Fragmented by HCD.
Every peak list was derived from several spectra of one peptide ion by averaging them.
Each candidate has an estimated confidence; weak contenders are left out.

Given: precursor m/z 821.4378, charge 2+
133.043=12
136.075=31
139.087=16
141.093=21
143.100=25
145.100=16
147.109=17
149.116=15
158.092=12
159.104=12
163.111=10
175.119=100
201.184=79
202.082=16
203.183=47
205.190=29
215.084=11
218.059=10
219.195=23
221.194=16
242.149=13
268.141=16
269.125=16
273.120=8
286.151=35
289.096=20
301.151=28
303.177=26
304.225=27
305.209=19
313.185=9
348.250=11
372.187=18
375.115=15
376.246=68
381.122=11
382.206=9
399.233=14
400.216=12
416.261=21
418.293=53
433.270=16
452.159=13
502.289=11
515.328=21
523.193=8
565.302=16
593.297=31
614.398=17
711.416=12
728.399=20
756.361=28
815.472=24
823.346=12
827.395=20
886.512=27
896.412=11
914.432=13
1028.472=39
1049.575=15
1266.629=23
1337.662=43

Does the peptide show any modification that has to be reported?
Yes. The peptide carries the following: an iTRAQ 8-plex tag on the N-terminus and carbamidomethylation on C3.

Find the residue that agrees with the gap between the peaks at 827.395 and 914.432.
The distance between the peaks is 87.037, which fits the residue mass of serine (S), 87.032.

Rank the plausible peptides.
[iTRAQ8plex]-AGC[Carbamidomethyl]YASNVVIQR
Assignment confidence: 99%
Next best: none in contention

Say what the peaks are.
175.119 → y1
376.246 → b1
1028.472 → b7
286.151 → y2-NH3
593.297 → b3
136.075 → Y immonium
756.361 → b4
301.151 → int. SNV
886.512 → y8
303.177 → y2
815.472 → y7
1266.629 → y11
515.328 → y4
416.261 → y3
827.395 → b5
305.209 → intact tag
372.187 → int. ASNV
614.398 → y5
433.270 → b2
565.302 → a3
202.082 → int. SN
1049.575 → y9
399.233 → y3-NH3
242.149 → int. IQ
452.159 → int. GC[Carbamidomethyl]YA
914.432 → b6
711.416 → y6-NH3
158.092 → y1-NH3
133.043 → C(cam) immonium
400.216 → int. SNVV
381.122 → int. GC[Carbamidomethyl]Y
896.412 → b6-H2O
348.250 → a1
218.059 → int. GC[Carbamidomethyl]
313.185 → int. NVV
273.120 → int. ASN

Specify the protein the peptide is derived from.
Adenosine kinase 1 (ADK1, Q9SF85), residues 321 to 332 (other genes whose proteins hold it: 1).

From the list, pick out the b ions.
b1, b2, b3, b4, b5, b6 and b7.